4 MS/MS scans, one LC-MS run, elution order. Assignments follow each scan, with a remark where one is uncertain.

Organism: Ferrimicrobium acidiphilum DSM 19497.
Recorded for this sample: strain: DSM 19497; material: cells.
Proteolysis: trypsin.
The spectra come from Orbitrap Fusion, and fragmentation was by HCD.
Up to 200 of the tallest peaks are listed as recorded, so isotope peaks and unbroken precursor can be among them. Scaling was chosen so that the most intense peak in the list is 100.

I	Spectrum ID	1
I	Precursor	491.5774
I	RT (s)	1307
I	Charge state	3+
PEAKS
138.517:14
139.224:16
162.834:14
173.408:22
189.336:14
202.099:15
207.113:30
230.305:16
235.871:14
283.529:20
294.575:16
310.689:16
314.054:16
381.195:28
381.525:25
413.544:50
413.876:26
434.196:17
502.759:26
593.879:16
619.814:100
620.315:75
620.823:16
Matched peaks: 502.759: y7++, 381.195: y8+++ +H, 619.814: y9++ +P, 413.544: y9+++, 207.113: a2+, 413.876: y9+++ iso1, 620.315: y9++ iso1
Rank 1: SFPHFRPYHER
Posterior probability: 0.60

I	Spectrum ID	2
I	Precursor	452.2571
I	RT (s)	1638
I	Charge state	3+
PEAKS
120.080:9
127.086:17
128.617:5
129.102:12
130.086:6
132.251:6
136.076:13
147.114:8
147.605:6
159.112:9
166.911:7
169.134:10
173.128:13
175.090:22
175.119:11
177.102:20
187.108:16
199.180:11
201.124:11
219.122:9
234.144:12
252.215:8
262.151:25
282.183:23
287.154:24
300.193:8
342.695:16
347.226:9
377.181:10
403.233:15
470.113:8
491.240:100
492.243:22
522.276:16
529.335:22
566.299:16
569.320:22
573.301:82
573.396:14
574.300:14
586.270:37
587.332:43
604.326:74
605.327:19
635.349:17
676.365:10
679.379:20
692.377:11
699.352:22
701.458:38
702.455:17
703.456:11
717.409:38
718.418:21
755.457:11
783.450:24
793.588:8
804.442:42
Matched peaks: none
Rank 1: no reliable match
Some peaks fit a peptide that may have been co-isolated: VSLIGAGMR/2 at m/z 452.26, with 175.119: y1+, 187.108: b2+, 300.193: b3+, 491.240: y5+, 604.326: y6+, 717.409: y7+, 804.442: y8+

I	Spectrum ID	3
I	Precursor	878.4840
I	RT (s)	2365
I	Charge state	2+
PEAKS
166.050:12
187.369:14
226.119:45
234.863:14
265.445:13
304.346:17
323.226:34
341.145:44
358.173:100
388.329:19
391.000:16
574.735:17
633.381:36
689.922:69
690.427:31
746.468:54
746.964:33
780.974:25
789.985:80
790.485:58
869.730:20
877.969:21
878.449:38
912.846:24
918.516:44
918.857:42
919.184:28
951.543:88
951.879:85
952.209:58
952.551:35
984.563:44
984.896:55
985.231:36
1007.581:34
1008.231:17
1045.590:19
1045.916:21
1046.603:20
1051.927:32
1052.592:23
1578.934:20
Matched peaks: none
Rank 1: no confident match

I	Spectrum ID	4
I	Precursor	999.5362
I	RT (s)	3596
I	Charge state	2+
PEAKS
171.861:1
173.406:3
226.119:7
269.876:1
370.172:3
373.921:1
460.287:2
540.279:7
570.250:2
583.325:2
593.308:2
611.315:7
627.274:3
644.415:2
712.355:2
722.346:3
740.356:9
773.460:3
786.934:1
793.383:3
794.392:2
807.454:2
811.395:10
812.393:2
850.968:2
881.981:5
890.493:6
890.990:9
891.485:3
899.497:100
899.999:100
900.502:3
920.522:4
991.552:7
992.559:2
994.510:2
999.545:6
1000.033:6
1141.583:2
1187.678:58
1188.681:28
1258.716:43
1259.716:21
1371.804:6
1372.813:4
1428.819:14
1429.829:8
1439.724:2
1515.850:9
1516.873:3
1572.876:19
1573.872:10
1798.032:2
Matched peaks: none
Rank 1: unknown